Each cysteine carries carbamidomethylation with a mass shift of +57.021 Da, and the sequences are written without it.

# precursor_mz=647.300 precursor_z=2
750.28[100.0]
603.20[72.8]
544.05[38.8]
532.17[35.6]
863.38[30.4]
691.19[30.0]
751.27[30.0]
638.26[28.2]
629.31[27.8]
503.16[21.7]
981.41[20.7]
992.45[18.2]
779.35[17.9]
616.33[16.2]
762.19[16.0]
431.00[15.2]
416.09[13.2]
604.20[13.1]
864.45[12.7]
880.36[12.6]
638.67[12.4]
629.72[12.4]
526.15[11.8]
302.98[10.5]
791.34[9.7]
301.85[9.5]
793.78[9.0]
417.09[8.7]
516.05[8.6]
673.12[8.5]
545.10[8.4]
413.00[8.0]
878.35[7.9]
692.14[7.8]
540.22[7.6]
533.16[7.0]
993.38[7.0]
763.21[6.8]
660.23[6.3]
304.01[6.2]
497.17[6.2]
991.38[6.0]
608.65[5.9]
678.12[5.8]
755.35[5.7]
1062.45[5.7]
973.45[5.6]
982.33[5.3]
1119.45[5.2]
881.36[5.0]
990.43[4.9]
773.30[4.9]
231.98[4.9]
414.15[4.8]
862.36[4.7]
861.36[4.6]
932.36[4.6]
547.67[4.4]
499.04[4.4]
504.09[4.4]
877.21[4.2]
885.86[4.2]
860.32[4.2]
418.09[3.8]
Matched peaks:
532.17: y4
603.20: y5 +A
750.28: y6 +F
863.38: y7 +L
992.45: y8 +E
431.00: b4
544.05: b5 +L
691.19: b6 +F
762.19: b7 +A
877.21: b8 +D
990.43: b9 +I
1119.45: b10 +E
413.00: b4-H2O
526.15: b5-H2O
673.12: b6-H2O
638.26: precursor-H2O++
533.16: y4 isotope
545.10: b5 isotope
604.20: y5 isotope
692.14: b6 isotope
751.27: y6 isotope
763.21: b7 isotope
864.45: y7 isotope
993.38: y8 isotope
Leading candidate: DGEELFADIER (prob. 99%)
PTMs: none | Calculated monoisotopic mass: 1292.5885 Da | Matched intensity: 60% | Precursor neutral mass: 1292.585 Da

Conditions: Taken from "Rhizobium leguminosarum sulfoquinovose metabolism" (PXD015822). Species sampled: Rhizobium cf. leguminosarum. Experimental condition: material: whole cell lysate; treatment: sulfoquinovose. Protease used: trypsin. Precursors were fragmented using CID; instrument: LTQ Orbitrap Elite. Fragment m/z values are accurate only to about 0.5.